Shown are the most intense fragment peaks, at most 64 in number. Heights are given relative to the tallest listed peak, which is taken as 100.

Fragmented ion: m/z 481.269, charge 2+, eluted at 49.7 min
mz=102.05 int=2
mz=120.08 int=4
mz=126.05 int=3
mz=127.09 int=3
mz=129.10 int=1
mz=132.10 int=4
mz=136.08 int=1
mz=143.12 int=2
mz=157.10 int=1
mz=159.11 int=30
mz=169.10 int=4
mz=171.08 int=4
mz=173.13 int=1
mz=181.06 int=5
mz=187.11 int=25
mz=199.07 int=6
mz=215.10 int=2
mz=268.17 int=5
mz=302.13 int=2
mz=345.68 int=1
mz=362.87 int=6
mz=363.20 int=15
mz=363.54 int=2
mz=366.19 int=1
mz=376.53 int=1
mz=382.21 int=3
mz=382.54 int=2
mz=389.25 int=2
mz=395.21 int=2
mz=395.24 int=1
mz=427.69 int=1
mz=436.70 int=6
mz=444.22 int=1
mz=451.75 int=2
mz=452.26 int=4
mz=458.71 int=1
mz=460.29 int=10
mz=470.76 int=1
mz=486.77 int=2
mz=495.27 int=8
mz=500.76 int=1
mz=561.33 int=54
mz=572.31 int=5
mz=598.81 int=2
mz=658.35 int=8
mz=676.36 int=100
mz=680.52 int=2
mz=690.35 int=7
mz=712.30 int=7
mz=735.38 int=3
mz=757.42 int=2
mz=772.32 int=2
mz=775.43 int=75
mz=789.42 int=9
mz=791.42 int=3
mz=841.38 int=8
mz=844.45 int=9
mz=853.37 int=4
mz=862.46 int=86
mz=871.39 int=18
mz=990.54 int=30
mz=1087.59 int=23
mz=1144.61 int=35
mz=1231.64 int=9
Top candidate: VSVDTARTL
Confidence in the match: almost certain
Modifications: none; Chemical formula: C40H72N12O15; Calculated mass: 960.5240 Da; Intensity explained: 62%; Backbone bonds with an ion: 7 of 8; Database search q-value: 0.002; Species: Homo sapiens; Observed mass: 960.523 Da; Order not shown by the fragments: R7-T8
Peak annotations:
ion	m/z
y1	132.10
a2	159.11
b2-H2O	169.10
b2	187.11
int. VD	215.10
b3-H2O	268.17
int. SVD	302.13
y3	389.25
int. DTAR	444.22
y4	460.29
y5	561.33
y6-H2O	658.35
y6	676.36
y7-H2O	757.42
y7	775.43
y8-H2O	844.45
y8	862.46

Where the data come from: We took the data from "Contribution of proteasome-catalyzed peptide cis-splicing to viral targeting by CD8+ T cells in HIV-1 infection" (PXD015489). Sample species: Homo sapiens. Recorded for this sample: strain: CD4.221 HLA-C*03:03 transfectant; material: B cell line cells; treatment: HIV-1 NL4-3 infection; extract: HLA class I-bound peptides (W6/32 immunoprecipitation). The peptides were not produced by a protease digestion step. Instrument for these spectra: Orbitrap Fusion Lumos.